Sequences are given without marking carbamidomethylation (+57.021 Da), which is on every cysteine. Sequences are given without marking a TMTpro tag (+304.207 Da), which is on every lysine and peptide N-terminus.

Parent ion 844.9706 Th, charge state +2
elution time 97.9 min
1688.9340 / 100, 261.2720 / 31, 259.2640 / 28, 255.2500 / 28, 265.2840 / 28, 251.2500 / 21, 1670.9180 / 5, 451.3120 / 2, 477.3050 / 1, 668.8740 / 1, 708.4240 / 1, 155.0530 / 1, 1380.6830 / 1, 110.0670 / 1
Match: ATIDEFEQK 90%
Modified residues: only the fixed ones; Theoretical neutral mass: 1687.9278 Da; Intensity explained: 42%; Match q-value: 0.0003; From protein: Condensin complex subunit 1 (Ncapd2, A0A9J7GFE8); Position in protein: 1270-1278; Species: Cricetulus griseus; Neutral mass: 1687.927 Da
Interpreted peaks:
451.3120 y1
477.3050 b2
708.4240 y3
1688.9340 parent

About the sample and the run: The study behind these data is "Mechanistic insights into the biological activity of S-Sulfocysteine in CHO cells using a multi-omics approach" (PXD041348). Organism: Cricetulus griseus. Sample conditions: run type: fraction series; strain: CHO-K1 GS; material: cells; extract: tryptic peptides, high pH reversed-phase fraction; fraction: fraction 1. Enzyme: trypsin. The instrument was timsTOF Pro.